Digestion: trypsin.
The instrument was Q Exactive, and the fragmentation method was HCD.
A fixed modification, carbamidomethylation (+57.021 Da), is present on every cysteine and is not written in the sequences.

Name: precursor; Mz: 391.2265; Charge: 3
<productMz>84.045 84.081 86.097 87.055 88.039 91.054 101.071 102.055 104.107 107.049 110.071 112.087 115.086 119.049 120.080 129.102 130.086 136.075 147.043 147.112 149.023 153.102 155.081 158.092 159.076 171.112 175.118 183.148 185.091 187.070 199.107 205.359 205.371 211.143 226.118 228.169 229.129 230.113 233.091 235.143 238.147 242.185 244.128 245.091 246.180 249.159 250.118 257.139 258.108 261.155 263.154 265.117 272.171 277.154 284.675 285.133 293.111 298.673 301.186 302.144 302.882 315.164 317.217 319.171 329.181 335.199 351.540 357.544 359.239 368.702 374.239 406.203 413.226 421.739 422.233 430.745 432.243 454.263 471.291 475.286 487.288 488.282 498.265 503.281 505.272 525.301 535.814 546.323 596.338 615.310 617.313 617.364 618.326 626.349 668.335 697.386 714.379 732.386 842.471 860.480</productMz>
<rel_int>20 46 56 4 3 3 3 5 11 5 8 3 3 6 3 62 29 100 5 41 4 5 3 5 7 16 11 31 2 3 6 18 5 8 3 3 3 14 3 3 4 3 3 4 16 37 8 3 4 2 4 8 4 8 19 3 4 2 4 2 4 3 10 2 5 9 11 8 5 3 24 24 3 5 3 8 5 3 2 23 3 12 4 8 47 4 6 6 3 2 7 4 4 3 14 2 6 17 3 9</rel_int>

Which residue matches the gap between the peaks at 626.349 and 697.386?
They sit 71.037 apart, and that matches alanine (A) (residue mass 71.037).

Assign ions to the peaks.
147.112 y1 +K, 246.180 y2 +V, 317.217 y3 +A, 374.239 y4 +G, 475.286 y5 +T, 238.147 y5(2+), 546.323 y6 +A, 617.364 y7 +A, 732.386 y8 +D, 860.480 y9 +K, 430.745 y9(2+), 487.288 y10(2+) +I, 535.814 y11(2+) +P, 357.544 y11(3+), 199.107 b2 +TP, 626.349 b6, 697.386 b7 +A, 129.102 y1-H2O, 130.086 y1-NH3, 228.169 y2-H2O, 714.379 y8-H2O, 842.471 y9-H2O, 421.739 y9-H2O(2+), 422.233 y9-NH3(2+), 171.112 a2, 226.118 int. AAT-H2O, 230.113 int. ATG, 244.128 int. AAT, 258.108 int. DAA, 315.164 int. KDA, 329.181 int. TGAV, 454.263 int. PIKD, 525.301 int. PIKDA, 596.338 int. PIKDAA, 84.081 immonium K-NH3, 86.097 immonium L/I, 88.039 immonium D

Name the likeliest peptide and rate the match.
TPIKDAATGAVK
Match confidence: firm
Other possibilities: none